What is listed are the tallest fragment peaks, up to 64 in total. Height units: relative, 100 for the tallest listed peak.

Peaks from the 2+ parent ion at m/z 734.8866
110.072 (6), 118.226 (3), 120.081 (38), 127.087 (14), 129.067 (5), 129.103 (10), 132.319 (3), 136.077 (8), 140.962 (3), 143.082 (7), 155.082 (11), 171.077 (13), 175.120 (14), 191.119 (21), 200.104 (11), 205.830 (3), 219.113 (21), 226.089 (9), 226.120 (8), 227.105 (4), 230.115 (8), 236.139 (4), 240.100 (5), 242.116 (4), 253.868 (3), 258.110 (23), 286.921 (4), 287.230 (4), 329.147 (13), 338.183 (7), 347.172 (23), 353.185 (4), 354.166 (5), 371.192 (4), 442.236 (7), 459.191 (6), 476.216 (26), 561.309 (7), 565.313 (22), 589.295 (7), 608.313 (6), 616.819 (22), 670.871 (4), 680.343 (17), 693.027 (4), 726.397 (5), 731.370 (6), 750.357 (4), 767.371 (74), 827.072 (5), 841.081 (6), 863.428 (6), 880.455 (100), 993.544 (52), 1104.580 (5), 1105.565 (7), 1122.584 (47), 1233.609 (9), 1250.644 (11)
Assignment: FAQEILSDNLYR
Probability correct: 90%
Elemental formula: C66H101N17O21; Explained intensity: 78%; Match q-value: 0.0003; Source protein: Nebulin isoform X1 (NEB, A0ABM5F1Q5); Position in protein: 4377-4388; Order taken from the database: F1-A2, N9-L10
Fragment annotation:
175.120  y1 +R
338.183  y2 +Y
565.313  y4 +NL
680.343  y5 +D
767.371  y6 +S
880.455  y7 +L
993.544  y8 +I
1122.584  y9 +E
1250.644  y10 +Q
219.113  b2 +FA
347.172  b3 +Q
476.216  b4 +E
589.295  b5 +I
863.428  y7-NH3
1104.580  y9-H2O
1105.565  y9-NH3
1233.609  y10-NH3
616.819  y10-H2O++
459.191  b4-NH3
191.119  a2
561.309  a5
200.104  int(AQ)
230.115  int(QE-CO)
240.100  int(QE-H2O)
258.110  int(QE)
329.147  int(AQE)
353.185  int(QEI-H2O)
371.192  int(QEI)
120.081  Imm-F
136.077  Imm-Y

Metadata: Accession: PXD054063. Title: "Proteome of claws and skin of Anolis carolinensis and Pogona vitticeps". The study covers Anolis carolinensis and Pogona vitticeps. Conditions of this sample: material: back skin. Proteolytic enzyme: trypsin. These are HCD spectra acquired on Orbitrap Exploris 480.